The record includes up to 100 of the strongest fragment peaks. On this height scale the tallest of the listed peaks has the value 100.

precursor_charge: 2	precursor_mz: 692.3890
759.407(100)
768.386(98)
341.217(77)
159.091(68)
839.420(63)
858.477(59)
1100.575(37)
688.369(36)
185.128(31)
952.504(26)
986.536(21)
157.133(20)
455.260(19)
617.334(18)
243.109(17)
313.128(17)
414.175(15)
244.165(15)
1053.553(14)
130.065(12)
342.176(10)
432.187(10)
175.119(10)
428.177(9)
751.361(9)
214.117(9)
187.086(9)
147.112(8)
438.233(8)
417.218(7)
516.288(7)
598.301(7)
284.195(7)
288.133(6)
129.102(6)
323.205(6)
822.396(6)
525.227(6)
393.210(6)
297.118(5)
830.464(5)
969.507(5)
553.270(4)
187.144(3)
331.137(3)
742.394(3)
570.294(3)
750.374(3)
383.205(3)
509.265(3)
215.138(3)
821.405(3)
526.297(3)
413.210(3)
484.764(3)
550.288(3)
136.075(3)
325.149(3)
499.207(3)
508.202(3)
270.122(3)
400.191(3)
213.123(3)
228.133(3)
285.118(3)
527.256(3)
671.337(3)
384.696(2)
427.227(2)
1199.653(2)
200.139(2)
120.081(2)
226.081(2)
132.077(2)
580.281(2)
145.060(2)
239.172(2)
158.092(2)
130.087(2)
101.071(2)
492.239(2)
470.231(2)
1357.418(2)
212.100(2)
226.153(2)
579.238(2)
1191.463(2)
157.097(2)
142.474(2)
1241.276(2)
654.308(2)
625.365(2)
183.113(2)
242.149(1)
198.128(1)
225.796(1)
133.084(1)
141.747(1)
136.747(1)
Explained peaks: 175.119: y(1) +R | 417.218: y(3) +QN | 516.288: y(4) +V | 617.334: y(5) +T | 688.369: y(6) +A | 759.407: y(7) +A | 858.477: y(8) +V | 986.536: y(9) +Q | 1100.575: y(10) +N | 1199.653: y(11) +V | 185.128: b(2) +AL | 284.195: b(3) +V | 526.297: b(5) +NQ | 625.365: b(6) +V | 158.092: y(1)-17 | 400.191: y(3)-17 | 969.507: y(9)-17 | 484.764: y(9)-18(2+) | 509.265: b(5)-17 | 157.133: a(2) | 242.149: internal VAA | 342.176: internal VNQ | 413.210: internal NQVA | 455.260: internal LVNQ | 101.071: Q immonium
Proposed peptides:
1. ALVNQVAATVQNR | confident
Elemental formula: C58H102N20O19
Intensity explained: 39%
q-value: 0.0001
Source protein: Probable ATP-dependent RNA helicase DDX60 (DDX60, Q8IY21)
Species: Homo sapiens
Measured neutral mass: 1382.763 Da

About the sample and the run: The biological material was derived from Homo sapiens. Affinity-based chemoproteomics was used to find protein targets of the G9a/GLP inhibitor UNC0638 and its inactive control UNC0737. A biotinylated UNC0638 analogue on streptavidin beads enriched binders from MCF7 or PBMC lysates pre-incubated with DMSO, UNC0638 or UNC0737 as competitors. The sample: strain: peripheral blood mononuclear cells; material: whole cell lysate; extract: affinity pull-down on immobilised UNC0965 (biotinylated UNC0638). The enzyme used for digestion was trypsin. Mass spectrometer used: Q Exactive. Peaks come from MaxQuant's processed lists, in which most multiply charged fragments are given as 1+.